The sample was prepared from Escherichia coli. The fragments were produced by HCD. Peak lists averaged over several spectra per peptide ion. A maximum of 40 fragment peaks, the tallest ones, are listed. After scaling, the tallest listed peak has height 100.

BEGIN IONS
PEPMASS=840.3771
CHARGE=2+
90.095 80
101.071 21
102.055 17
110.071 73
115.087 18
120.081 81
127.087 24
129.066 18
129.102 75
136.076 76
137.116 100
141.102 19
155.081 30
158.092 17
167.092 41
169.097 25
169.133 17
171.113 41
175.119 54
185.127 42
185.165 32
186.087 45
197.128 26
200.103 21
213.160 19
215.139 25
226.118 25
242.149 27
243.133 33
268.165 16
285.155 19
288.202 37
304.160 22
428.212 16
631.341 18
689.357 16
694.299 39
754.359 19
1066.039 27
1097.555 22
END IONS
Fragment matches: 136.076 (Y immonium) | 185.127 (y1) | 171.113 (b2) | 694.299 (y4) | 242.149 (b3)
What it could be:
1. IGAAASNTNADWYC[Carbamidomethyl]R[Label:13C(6)15N(4)] [probable, 90%]
Modified residues: carbamidomethylation on C14 and a heavy SILAC label on R15
Elemental formula: C64[13C]6H104N18[15N]4O24S
Calculated monoisotopic mass: 1678.7397 Da
Matched intensity: 16%
Bonds covered: 4 of 14